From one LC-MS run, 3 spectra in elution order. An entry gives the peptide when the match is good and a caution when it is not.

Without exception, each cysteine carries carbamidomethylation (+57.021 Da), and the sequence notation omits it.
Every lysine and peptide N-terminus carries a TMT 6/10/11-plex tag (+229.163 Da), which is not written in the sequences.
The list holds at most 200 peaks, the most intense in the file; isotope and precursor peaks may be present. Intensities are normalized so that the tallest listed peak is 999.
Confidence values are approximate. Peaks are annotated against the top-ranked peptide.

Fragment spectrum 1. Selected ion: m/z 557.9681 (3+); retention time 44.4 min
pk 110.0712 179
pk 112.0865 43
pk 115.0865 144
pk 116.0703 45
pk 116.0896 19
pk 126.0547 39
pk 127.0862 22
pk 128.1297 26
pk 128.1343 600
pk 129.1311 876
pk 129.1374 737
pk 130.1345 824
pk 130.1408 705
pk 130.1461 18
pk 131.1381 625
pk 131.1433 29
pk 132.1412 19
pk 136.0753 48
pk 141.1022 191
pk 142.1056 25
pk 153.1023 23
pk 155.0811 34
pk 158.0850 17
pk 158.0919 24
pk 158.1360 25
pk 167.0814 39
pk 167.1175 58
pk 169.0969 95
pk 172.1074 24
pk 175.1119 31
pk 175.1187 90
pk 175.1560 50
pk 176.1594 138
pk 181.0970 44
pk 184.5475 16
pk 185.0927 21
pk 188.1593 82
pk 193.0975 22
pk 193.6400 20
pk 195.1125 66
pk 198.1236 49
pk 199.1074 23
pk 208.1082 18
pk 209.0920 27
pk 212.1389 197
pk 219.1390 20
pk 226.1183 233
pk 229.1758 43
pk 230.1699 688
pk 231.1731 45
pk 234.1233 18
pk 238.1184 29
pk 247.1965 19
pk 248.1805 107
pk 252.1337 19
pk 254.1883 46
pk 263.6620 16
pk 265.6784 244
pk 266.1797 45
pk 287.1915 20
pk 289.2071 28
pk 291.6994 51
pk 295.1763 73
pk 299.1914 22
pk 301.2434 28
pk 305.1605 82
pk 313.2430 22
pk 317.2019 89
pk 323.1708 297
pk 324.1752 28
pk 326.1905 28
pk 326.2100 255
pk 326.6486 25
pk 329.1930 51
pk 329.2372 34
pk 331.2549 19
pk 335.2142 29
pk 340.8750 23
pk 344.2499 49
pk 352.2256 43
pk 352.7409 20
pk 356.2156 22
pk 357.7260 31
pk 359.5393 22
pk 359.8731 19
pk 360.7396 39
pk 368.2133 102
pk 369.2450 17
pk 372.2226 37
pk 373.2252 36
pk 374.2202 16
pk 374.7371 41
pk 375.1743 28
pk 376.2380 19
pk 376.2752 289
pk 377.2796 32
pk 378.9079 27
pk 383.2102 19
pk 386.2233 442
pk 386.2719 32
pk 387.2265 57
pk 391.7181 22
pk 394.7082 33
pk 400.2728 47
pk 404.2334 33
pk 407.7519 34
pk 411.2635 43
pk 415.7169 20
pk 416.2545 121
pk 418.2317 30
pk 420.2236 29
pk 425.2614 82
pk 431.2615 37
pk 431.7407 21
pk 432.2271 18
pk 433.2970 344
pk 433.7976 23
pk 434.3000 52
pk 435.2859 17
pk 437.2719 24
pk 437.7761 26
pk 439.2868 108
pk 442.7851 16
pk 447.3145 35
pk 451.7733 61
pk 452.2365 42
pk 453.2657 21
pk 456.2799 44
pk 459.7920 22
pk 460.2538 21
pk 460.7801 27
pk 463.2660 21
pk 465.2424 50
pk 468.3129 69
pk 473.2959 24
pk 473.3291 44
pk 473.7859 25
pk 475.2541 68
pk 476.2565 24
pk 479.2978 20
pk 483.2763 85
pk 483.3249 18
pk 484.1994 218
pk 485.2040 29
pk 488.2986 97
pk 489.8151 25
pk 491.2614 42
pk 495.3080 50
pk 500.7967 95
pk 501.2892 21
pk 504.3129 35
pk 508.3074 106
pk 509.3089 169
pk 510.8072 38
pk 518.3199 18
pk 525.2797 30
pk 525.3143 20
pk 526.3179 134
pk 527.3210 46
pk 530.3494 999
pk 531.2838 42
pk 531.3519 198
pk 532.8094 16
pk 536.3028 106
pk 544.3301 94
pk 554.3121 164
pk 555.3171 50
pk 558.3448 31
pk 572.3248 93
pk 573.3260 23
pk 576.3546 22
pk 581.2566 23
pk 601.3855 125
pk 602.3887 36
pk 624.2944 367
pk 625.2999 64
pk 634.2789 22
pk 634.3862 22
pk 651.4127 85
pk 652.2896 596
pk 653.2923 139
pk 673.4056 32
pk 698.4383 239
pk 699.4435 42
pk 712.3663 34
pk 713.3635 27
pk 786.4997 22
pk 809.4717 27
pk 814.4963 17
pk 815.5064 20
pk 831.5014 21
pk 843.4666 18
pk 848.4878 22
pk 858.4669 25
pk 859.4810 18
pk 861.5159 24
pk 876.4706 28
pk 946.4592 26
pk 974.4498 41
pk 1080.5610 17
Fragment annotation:
m/z 376.2752: y1 +K
m/z 433.2970: y2 +G
m/z 530.3494: y3 +P
m/z 265.6784: y3 2+
m/z 601.3855: y4 +A
m/z 698.4383: y5 +P
m/z 510.8072: y8 2+ +PPQ
m/z 317.2019: b1 +S
m/z 484.1994: b2 +S[Phospho]
m/z 581.2566: b3 +P
m/z 652.2896: b4 +A
m/z 974.4498: b7 +PPQ
m/z 809.4717: y6-NH3
m/z 386.2233: b2-H3PO4
m/z 483.2763: b3-H3PO4
m/z 554.3121: b4-H3PO4
m/z 634.2789: b4-H2O
m/z 876.4706: b7-H3PO4
m/z 289.2071: a1
m/z 624.2944: a4
m/z 946.4592: a7
m/z 226.1183: internal APG
m/z 323.1708: internal PPQ
m/z 420.2236: internal PPQP
m/z 491.2614: internal PAPPQ
m/z 230.1699: cleaved tag
m/z 128.1297: reporter ion
m/z 128.1343: reporter ion
m/z 129.1311: reporter ion
m/z 129.1374: reporter ion
m/z 130.1345: reporter ion
m/z 130.1408: reporter ion
m/z 130.1461: reporter ion
m/z 131.1381: reporter ion
m/z 131.1433: reporter ion
m/z 132.1412: reporter ion M+1
m/z 231.1731: cleaved tag M+1
m/z 266.1797: y3 2+ M+1
m/z 324.1752: internal PPQ M+1
m/z 377.2796: y1 M+1
m/z 387.2265: b2-H3PO4 M+1
m/z 434.3000: y2 M+1
m/z 485.2040: b2 M+1
m/z 531.3519: y3 M+1
m/z 555.3171: b4-H3PO4 M+1
m/z 602.3887: y4 M+1
m/z 625.2999: a4 M+1
m/z 653.2923: b4 M+1
m/z 699.4435: y5 M+1
Top hit: SS[Phospho]PAPPQPAPGK
Match probability: 0.99
Formula: C66[13C]8H121N16[15N]2O23P
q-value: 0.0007
Protein match: Cyclin-dependent kinase 12 (CDK12, Q9NYV4)
Residues: 1082-1093
Residues whose order the peaks leave open: P5-Q7

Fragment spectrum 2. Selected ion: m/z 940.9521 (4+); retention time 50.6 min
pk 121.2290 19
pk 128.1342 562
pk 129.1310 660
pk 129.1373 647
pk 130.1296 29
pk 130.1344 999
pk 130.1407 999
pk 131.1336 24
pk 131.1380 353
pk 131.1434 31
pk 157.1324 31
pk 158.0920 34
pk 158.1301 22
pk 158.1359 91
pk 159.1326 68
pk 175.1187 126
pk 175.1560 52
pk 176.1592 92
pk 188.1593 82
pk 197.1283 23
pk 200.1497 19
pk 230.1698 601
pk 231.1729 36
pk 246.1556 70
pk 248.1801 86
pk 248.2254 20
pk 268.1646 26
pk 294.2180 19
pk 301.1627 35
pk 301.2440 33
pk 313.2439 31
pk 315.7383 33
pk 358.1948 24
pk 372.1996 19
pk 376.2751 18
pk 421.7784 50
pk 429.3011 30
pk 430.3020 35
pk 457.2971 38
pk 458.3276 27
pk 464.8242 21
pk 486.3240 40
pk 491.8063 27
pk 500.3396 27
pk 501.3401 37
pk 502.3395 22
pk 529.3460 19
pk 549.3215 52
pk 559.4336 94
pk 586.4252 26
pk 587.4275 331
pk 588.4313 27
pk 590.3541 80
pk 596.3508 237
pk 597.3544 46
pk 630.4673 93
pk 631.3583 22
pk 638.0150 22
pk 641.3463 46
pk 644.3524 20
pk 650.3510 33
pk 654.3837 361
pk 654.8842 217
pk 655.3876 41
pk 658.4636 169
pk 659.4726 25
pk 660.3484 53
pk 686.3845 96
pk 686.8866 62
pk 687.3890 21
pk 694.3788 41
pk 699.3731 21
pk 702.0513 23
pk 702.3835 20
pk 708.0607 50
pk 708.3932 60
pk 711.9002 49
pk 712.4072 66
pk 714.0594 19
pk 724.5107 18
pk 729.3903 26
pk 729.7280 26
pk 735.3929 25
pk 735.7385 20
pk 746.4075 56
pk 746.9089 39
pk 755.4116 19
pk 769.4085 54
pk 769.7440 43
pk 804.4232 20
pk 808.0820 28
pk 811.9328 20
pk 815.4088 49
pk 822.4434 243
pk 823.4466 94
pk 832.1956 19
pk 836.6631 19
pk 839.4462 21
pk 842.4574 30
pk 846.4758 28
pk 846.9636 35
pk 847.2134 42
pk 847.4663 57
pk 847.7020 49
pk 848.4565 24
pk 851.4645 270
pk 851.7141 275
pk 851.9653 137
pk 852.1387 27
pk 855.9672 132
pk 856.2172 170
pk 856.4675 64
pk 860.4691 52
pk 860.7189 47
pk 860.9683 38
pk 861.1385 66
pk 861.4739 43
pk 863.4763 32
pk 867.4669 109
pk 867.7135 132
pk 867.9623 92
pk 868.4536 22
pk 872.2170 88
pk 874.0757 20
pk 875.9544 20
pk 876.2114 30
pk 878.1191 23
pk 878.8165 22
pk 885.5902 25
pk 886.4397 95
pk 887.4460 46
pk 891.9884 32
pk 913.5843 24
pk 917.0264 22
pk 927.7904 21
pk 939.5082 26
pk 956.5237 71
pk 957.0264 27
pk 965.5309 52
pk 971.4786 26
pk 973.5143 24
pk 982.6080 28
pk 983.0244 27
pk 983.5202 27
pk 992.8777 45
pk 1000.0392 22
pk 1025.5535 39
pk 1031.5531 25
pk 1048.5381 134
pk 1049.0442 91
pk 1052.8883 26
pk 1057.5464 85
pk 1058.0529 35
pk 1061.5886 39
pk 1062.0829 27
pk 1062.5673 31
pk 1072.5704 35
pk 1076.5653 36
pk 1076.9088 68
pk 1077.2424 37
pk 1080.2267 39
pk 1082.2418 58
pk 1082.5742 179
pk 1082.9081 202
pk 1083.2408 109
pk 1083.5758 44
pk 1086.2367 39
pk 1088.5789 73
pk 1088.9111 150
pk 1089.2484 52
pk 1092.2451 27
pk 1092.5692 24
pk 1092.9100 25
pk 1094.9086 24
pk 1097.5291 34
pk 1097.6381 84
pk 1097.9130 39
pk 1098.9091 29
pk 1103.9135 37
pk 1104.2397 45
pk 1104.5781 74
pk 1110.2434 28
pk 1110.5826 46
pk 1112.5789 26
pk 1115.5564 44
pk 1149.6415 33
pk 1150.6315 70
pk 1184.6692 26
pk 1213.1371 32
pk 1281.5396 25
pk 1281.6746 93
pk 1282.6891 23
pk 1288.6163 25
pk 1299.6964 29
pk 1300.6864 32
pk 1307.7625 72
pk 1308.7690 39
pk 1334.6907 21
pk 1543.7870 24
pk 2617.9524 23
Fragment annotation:
m/z 175.1187: y1 +R
m/z 246.1556: y2 +A
m/z 660.3484: y6
m/z 886.4397: y8 +PE
m/z 686.3845: y11 2+ +GAK
m/z 587.4275: b1 +K
m/z 294.2180: b1 2+
m/z 658.4636: b2 +A
m/z 421.7784: b4 2+ +PS
m/z 913.5843: b5 +A
m/z 457.2971: b5 2+
m/z 158.0920: y1-NH3
m/z 596.3508: y6-CH4SO
m/z 822.4434: y8-CH4SO
m/z 1307.7625: y11-CH4SO
m/z 654.3837: y11-CH4SO 2+
m/z 982.6080: b6-H3PO4
m/z 1062.5673: b6-H2O
m/z 491.8063: b6-H3PO4 2+
m/z 1097.6381: b7-H3PO4
m/z 549.3215: b7-H3PO4 2+
m/z 1184.6692: b8-H3PO4
m/z 1299.6964: b9-H3PO4
m/z 650.3510: b9-H3PO4 2+
m/z 559.4336: a1
m/z 630.4673: a2
m/z 885.5902: a5
m/z 268.1646: internal PVA
m/z 486.3240: internal GAK
m/z 230.1698: cleaved tag
m/z 128.1342: reporter ion
m/z 129.1310: reporter ion
m/z 129.1373: reporter ion
m/z 130.1296: reporter ion
m/z 130.1344: reporter ion
m/z 130.1407: reporter ion
m/z 131.1336: reporter ion
m/z 131.1380: reporter ion
m/z 131.1434: reporter ion
m/z 231.1729: cleaved tag M+1
m/z 588.4313: b1 M+1
m/z 597.3544: y6-CH4SO M+1
m/z 654.8842: y11-CH4SO 2+ M+1
m/z 655.3876: y11-CH4SO 2+ M+2
m/z 659.4726: b2 M+1
m/z 686.8866: y11 2+ M+1
m/z 687.3890: y11 2+ M+2
m/z 823.4466: y8-CH4SO M+1
m/z 887.4460: y8 M+1
m/z 1308.7690: y11-CH4SO M+1
Top hit: KAPSAS[Phospho]DSDS[Phospho]KADS[Phospho]DGAKPEPVAM[Oxidation]AR
Match probability: 0.75
Other contenders: KAPSAS[Phospho]DS[Phospho]DS[Phospho]KADSDGAKPEPVAM[Oxidation]AR (0.05)
Too few site-determining ions to place the modification firmly.

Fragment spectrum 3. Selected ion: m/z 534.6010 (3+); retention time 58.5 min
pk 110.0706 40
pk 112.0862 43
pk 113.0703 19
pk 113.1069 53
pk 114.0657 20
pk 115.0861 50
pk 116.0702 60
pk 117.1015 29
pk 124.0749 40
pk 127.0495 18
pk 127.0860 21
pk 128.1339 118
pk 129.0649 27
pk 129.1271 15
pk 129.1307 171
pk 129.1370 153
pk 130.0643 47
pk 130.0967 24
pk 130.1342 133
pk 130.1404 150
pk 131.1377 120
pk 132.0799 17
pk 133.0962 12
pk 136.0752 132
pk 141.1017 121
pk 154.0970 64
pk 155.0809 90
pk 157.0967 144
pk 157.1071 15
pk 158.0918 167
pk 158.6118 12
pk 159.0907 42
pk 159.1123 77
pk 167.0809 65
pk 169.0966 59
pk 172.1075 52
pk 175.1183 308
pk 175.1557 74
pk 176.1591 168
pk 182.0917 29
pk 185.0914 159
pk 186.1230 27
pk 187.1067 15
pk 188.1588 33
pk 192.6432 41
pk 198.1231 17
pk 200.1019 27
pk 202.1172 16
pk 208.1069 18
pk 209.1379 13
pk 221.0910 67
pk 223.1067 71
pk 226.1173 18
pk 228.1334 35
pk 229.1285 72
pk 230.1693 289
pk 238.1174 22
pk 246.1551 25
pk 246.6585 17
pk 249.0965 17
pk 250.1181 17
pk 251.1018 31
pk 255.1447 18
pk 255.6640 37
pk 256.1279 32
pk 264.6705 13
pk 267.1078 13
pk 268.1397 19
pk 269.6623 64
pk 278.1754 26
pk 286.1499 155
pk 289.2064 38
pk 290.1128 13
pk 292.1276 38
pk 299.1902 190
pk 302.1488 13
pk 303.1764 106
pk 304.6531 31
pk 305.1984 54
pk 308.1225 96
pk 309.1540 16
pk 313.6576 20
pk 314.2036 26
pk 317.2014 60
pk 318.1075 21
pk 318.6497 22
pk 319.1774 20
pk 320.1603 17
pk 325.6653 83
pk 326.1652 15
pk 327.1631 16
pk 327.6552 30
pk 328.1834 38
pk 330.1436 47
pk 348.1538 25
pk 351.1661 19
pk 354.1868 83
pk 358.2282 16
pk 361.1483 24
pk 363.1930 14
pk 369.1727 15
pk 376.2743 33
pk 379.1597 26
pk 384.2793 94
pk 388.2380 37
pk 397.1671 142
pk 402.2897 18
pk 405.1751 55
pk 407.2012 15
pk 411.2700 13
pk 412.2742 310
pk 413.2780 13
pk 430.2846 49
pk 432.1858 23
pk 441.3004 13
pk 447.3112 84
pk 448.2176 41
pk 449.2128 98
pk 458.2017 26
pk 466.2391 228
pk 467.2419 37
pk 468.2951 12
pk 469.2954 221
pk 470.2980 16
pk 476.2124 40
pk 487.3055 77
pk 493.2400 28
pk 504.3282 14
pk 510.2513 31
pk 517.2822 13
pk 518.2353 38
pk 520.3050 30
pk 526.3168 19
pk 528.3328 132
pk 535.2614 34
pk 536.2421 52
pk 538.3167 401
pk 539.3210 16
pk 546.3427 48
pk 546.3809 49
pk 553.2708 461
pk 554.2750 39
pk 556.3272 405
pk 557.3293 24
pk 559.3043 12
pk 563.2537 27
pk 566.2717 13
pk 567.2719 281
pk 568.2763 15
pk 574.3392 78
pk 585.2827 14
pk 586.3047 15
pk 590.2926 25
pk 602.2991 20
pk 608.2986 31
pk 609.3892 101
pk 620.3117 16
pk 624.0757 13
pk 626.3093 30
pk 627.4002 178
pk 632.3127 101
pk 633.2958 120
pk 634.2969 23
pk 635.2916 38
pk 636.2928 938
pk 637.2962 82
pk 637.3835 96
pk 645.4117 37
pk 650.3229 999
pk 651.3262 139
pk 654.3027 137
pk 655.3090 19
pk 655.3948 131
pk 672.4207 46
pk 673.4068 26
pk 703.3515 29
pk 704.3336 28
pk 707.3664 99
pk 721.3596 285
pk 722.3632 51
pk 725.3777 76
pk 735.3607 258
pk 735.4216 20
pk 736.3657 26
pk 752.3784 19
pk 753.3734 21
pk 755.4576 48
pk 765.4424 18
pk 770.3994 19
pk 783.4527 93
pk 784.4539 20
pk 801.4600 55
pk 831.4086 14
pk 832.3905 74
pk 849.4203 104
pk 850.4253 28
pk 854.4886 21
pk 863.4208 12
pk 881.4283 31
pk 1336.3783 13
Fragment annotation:
m/z 175.1183: y1 +R
m/z 246.1551: y2 +A
m/z 303.1764: y3 +G
m/z 466.2391: y4 +Y
m/z 553.2708: y5 +S
m/z 650.3229: y6 +P
m/z 325.6653: y6 2+
m/z 721.3596: y7 +A
m/z 849.4203: y8 +Q
m/z 397.1671: b1 +S[Phospho]
m/z 510.2513: b2 +L
m/z 567.2719: b3 +G
m/z 654.3027: b4 +S
m/z 753.3734: b5 +V
m/z 881.4283: b6 +Q
m/z 157.1071: y1-H2O
m/z 158.0918: y1-NH3
m/z 229.1285: y2-NH3
m/z 286.1499: y3-NH3
m/z 449.2128: y4-NH3
m/z 536.2421: y5-NH3
m/z 632.3127: y6-H2O
m/z 633.2958: y6-NH3
m/z 703.3515: y7-H2O
m/z 704.3336: y7-NH3
m/z 831.4086: y8-H2O
m/z 832.3905: y8-NH3
m/z 412.2742: b2-H3PO4
m/z 469.2954: b3-H3PO4
m/z 556.3272: b4-H3PO4
m/z 636.2928: b4-H2O
m/z 655.3948: b5-H3PO4
m/z 735.3607: b5-H2O
m/z 783.4527: b6-H3PO4
m/z 863.4208: b6-H2O
m/z 854.4886: b7-H3PO4
m/z 369.1727: a1
m/z 626.3093: a4
m/z 725.3777: a5
m/z 129.0649: internal GA
m/z 141.1017: internal AP-CO
m/z 157.0967: internal PS-CO
m/z 159.1123: internal SV-CO
m/z 167.0809: internal PS-H2O
m/z 169.0966: internal AP
m/z 172.1075: internal QA-CO
m/z 185.0914: internal PS
m/z 187.1067: internal SV
m/z 200.1019: internal QA
m/z 221.0910: internal YG
m/z 223.1067: internal SY-CO
m/z 228.1334: internal VQ
m/z 238.1174: internal APS-H2O
m/z 251.1018: internal SY
m/z 256.1279: internal APS
m/z 290.1128: internal SYG-H2O
m/z 292.1276: internal YGA
m/z 308.1225: internal SYG
m/z 330.1436: internal PSY-H2O
m/z 348.1538: internal PSY
m/z 379.1597: internal SYGA
m/z 405.1751: internal PSYG
m/z 476.2124: internal PSYGA
m/z 112.0862: imm(R-NH3)
m/z 136.0752: imm(Y)
m/z 230.1693: cleaved tag
m/z 128.1339: reporter ion
m/z 129.1271: reporter ion
m/z 129.1307: reporter ion
m/z 129.1370: reporter ion
m/z 130.1342: reporter ion
m/z 130.1404: reporter ion
m/z 131.1377: reporter ion
m/z 326.1652: y6 2+ M+1
m/z 413.2780: b2-H3PO4 M+1
m/z 467.2419: y4 M+1
m/z 470.2980: b3-H3PO4 M+1
m/z 554.2750: y5 M+1
m/z 557.3293: b4-H3PO4 M+1
m/z 568.2763: b3 M+1
m/z 634.2969: y6-NH3 M+1
m/z 637.2962: b4-H2O M+1
m/z 651.3262: y6 M+1
m/z 655.3090: b4 M+1
m/z 722.3632: y7 M+1
m/z 736.3657: b5-H2O M+1
m/z 784.4539: b6-H3PO4 M+1
m/z 850.4253: y8 M+1
Top hit: S[Phospho]LGSVQAPSYGAR
Match probability: 0.99
Formula: C63[13C]4H110N18[15N]O24P
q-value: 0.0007
Protein match: Keratin, type I cytoskeletal 18 (KRT18, P05783)
Residues: 15-27
Residues whose order the peaks leave open: none

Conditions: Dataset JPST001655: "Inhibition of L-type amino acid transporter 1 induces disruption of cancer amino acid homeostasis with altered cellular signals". The analysed material came from Homo sapiens. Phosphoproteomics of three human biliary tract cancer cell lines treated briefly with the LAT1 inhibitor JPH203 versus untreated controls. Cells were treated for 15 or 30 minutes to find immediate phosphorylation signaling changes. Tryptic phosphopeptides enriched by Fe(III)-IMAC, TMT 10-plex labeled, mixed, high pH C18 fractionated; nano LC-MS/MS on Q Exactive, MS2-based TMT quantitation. Experimental condition: material: biliary tract cancer cells; strain: KKU-213; time: 30 min; extract: Fe(III)-IMAC phosphopeptide enrichment. Peptides were generated by digestion with trypsin. Instrument for these spectra: Q Exactive.